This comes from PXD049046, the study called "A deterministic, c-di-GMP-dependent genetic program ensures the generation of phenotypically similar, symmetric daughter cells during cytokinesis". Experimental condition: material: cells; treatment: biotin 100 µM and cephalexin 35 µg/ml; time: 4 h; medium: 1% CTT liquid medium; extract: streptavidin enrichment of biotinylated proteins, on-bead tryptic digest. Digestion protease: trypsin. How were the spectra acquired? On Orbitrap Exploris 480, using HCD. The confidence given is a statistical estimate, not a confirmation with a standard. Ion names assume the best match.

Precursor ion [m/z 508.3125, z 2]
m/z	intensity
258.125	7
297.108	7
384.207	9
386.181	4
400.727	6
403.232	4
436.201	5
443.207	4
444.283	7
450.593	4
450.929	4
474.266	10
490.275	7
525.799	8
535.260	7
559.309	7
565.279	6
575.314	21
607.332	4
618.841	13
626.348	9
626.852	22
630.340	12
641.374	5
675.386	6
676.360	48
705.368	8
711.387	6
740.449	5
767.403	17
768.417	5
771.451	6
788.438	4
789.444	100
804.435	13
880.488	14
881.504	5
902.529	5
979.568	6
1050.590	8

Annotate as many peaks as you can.
403.232 y3+ +LDR
474.266 y4+ +A
575.314 y5+ +T
676.360 y6+ +T
789.444 y7+ +L
902.529 y8+ +I

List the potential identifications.
LILTTALDR (prob. 99%)
Looks chimeric with: TGGAWAVIHADSLPK, 3+, precursor 508.27. Ions: y4+ 444.283, y5+ 559.309, y6+ 630.340, y7+ 767.403, y8+ 880.488, y10+ 1050.590